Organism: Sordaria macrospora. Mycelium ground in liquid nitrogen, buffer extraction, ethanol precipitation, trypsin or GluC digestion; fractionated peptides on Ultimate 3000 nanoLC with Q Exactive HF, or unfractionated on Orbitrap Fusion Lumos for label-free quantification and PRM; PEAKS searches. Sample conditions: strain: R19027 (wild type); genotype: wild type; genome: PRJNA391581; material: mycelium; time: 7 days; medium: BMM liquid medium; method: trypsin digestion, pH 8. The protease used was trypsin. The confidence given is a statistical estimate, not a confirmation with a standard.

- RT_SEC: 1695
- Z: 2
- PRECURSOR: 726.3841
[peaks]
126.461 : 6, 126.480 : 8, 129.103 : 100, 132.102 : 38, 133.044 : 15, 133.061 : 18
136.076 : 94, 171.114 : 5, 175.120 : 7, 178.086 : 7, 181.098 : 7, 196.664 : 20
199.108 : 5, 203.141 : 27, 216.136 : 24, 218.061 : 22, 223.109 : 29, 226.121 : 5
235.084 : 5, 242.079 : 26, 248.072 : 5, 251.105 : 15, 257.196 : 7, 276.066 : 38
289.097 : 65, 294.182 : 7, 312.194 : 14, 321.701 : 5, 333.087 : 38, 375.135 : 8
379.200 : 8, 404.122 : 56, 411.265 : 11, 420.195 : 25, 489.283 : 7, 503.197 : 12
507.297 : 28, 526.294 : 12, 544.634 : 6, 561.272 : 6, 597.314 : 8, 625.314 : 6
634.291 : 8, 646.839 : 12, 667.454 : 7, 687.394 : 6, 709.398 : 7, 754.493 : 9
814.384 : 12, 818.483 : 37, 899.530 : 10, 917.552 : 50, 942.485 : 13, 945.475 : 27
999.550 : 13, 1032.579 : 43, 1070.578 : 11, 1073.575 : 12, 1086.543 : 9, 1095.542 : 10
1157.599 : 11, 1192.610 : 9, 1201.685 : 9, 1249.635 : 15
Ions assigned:
132.10  y_1
203.14  y_2
420.20  y_4
634.29  y_6
945.48  y_9
1073.58  y_10
251.11  b_2
379.20  b_3
507.30  b_4
818.48  b_7
917.55  b_8
1032.58  b_9
1192.61  b_10
1249.64  b_11
625.31  b_11++
489.28  b_4-H2O
687.39  b_6-H2O
223.11  a_2
171.11  int. PT-CO
181.10  int. PT-H2O
199.11  int. PT
216.14  int. SK
218.06  int. C[+57.0215]G
248.07  int. DC[+57.0215]-CO
276.07  int. DC[+57.0215]
289.10  int. C[+57.0215]GA
294.18  int. PTI-H2O
312.19  int. PTI
333.09  int. DC[+57.0215]G
375.14  int. VDC[+57.0215]
411.27  int. PTIV
526.29  int. PTIVD
133.04  imm. C(cam)
136.08  imm. Y
Possible sequences:
1) YSKKPTIVDC[+57.0215]GAL - 99%
Elemental formula: C64H106N16O20S
Share of listed intensity explained: 64%
Cleavages seen: 9 of 12
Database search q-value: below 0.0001
From protein: Peptidyl-prolyl cis-trans isomerase (SMACR_01404, A0A8S8ZUD7)
Protein positions: 211-223
Precursor neutral mass: 1450.754 Da